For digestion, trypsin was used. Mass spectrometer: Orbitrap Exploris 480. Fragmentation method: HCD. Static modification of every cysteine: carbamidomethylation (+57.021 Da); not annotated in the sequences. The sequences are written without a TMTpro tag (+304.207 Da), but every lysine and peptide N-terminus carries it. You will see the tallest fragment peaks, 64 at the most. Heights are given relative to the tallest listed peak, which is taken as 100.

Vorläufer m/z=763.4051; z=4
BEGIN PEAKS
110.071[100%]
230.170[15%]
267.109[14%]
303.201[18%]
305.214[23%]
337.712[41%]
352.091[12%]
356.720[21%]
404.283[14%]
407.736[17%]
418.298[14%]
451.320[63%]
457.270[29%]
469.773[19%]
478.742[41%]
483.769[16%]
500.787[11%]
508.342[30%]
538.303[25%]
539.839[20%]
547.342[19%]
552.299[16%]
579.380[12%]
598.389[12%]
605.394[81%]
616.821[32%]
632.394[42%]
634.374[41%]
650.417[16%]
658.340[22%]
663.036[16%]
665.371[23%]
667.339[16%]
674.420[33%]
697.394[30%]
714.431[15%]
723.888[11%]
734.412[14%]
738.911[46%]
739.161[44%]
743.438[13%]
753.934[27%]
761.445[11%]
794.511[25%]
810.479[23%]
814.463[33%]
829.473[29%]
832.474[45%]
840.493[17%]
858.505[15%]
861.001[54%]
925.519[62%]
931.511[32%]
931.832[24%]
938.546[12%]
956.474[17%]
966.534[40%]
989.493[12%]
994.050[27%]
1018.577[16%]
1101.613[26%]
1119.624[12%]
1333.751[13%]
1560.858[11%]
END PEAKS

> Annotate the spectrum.
imm. H (110.07), y_1 (451.32), y_13^2 (925.52), y_12^2 (861.00), precursor-98^4 (738.91), precursor-98^4+i (739.16), b_3 (632.39), b_7-98 (966.53), b_9-98^2 (616.82), y_9^2 (697.39), b_6-98 (829.47), internal ETLI (457.27), y_10^2 (753.93), y_14^2 (994.05), y_4 (794.51), intact tag (305.21), y_11^2 (810.48), y_6^2 (539.84), b_10-98^2 (667.34), b_7-98^2 (483.77), y_14^3 (663.04), b_8-98^2 (552.30), b_1 (404.28), internal HE (267.11), y_2 (598.39), b_11-98^2 (723.89)

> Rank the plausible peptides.
VLDAS[Phospho]GHHETLIGEEQRPVFK
Estimated probability: 99%
Other possibilities: none close

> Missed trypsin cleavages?
Zero.

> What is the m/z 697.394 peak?
That's y_9^2 at m/z 697.394, in other words the last 9 residues (GEEQRPVFK), charge 2+.

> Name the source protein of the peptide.
KICSTOR complex protein ITFG2 (ITFG2, Q969R8), residues 100 to 120.